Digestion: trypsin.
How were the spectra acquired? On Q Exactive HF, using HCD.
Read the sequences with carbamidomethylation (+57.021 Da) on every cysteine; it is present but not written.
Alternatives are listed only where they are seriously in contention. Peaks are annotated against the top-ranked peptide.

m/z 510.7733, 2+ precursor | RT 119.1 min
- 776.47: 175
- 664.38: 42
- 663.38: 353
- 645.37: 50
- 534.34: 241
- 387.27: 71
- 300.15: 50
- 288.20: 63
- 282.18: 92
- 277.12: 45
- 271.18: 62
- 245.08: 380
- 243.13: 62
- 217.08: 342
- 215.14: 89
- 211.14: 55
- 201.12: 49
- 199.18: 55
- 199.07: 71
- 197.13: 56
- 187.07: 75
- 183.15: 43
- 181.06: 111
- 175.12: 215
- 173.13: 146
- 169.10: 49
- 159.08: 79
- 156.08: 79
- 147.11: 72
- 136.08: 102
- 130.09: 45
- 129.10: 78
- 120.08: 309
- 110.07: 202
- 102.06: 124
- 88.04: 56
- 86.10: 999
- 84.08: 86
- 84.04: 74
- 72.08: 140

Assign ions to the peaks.
72.08 immonium V
84.04 immonium E-H2O
86.10 immonium L/I
88.04 a1
102.06 immonium E
120.08 immonium F
175.12 y1
215.14 internal-EI-CO
217.08 a2
243.13 internal-EI
245.08 b2
271.18 y2-NH3
277.12 internal-EF
288.20 y2
387.27 y3
534.34 y4
645.37 y5-H2O
663.38 y5
776.47 y6

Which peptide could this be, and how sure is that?
DEIEFVLR (0.99)

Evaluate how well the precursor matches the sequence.
Error in ppm: +3.2 (calculated m/z 510.7717).

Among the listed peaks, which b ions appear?
b2.

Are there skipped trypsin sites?
Zero.